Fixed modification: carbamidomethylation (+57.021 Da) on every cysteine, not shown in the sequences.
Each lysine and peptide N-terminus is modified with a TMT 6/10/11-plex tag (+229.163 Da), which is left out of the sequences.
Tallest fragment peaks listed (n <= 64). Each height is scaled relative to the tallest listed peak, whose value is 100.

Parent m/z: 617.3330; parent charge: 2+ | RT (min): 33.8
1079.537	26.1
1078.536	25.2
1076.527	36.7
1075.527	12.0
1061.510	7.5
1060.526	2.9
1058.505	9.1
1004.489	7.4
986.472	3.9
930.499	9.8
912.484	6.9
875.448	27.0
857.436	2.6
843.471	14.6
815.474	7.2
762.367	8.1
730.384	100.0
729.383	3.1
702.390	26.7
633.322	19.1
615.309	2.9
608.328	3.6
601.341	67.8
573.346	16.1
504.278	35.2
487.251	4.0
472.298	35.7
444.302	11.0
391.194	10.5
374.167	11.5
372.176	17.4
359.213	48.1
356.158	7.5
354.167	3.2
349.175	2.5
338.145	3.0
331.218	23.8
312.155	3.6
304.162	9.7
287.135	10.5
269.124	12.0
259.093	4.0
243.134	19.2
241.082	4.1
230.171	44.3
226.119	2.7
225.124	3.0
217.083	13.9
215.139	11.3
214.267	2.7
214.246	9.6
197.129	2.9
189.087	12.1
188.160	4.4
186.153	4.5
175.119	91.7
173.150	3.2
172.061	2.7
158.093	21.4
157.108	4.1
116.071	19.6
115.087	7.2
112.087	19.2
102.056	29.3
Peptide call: ELEEISER
Assignment confidence: tentative, 50%
Could also be: ELEELSER, tentative, 50%
The I/L forms fit the peaks equally well.
Observed mass: 1232.651 Da
Ions assigned, assuming the first: 102.056 imm(E) | 112.087 imm(R-NH3) | 157.108 y(1)-H2O | 158.093 y(1)-NH3 | 175.119 y(1) | 189.087 internal SE-CO | 215.139 internal LE-CO | 217.083 internal SE | 225.124 internal LE-H2O | 230.171 tag ion | 241.082 internal EE-H2O | 243.134 internal LE | 259.093 internal EE | 287.135 y(2)-NH3 | 304.162 y(2) | 331.218 a(1) | 354.167 internal LEE-H2O | 359.213 b(1) | 372.176 internal LEE | 374.167 y(3)-NH3 | 391.194 y(3) | 444.302 a(2) | 472.298 b(2) | 487.251 y(4)-NH3 | 504.278 y(4) | 573.346 a(3) | 601.341 b(3) | 608.328 precursor-H2O++ | 615.309 y(5)-H2O | 633.322 y(5) | 702.390 a(4) | 730.384 b(4) | 762.367 y(6) | 815.474 a(5) | 843.471 b(5) | 857.436 y(7)-H2O | 875.448 y(7) | 912.484 b(6)-H2O | 930.499 b(6)

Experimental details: Organism(s): Mus musculus. Sample conditions: material: skeletal muscle. The proteins had been digested by trypsin. Mass spectrometer used: Q Exactive HF.